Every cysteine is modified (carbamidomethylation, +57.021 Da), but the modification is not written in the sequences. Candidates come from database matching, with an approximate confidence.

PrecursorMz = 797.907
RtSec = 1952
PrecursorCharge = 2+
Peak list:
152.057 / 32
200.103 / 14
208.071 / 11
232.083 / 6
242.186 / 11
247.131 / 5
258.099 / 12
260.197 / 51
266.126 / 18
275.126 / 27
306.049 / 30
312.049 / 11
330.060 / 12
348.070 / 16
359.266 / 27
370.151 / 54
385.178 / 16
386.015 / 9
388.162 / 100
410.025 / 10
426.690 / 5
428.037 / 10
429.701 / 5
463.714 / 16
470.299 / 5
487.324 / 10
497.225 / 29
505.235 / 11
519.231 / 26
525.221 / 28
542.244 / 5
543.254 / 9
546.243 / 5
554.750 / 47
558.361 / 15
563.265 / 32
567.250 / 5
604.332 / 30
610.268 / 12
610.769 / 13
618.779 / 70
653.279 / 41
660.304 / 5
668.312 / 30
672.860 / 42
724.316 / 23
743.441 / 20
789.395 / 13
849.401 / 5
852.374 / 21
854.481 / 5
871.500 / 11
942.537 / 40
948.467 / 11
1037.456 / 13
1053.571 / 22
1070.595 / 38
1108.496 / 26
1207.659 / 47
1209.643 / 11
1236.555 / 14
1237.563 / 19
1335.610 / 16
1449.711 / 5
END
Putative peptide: SYHHQAQGQAQVLK
ID confidence: 99%
Chemical formula: C69H107N23O21
Matched intensity: 78%
Taxon: Ruegeria pomeroyi
Observed mass: 1593.799 Da
Residues whose order the peaks leave open: S1-Y2, G8-Q9, L13-K14
What each peak is: 200.103 [internal QA] | 242.186 [y2-H2O] | 247.131 [internal HH-CO] | 260.197 [y2] | 266.126 [internal HQ] | 275.126 [internal HH] | 359.266 [y3] | 370.151 [b3-H2O] | 388.162 [b3] | 426.690 [b7++] | 470.299 [y4-NH3] | 487.324 [y4] | 497.225 [a4] | 519.231 [b9++] | 525.221 [b4] | 554.750 [b10++] | 558.361 [y5] | 604.332 [y11++] | 610.268 [b11-NH3++] | 610.769 [b11-NH3++ isotope] | 618.779 [b11++] | 653.279 [b5] | 668.312 [b12++] | 672.860 [y12++] | 724.316 [b6] | 743.441 [y7] | 789.395 [precursor-NH3++] | 852.374 [b7] | 854.481 [y8-NH3] | 871.500 [y8] | 942.537 [y9] | 1037.456 [b9] | 1053.571 [y10-NH3] | 1070.595 [y10] | 1108.496 [b10] | 1207.659 [y11] | 1236.555 [b11] | 1237.563 [b11 isotope] | 1335.610 [b12]

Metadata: The study covers Alteromonas macleodii and Ruegeria pomeroyi DSS-3. The sample: strain: DSS-3; material: cells; medium: glucose + acetate. Digestion enzyme: trypsin. Instrument = Orbitrap Fusion.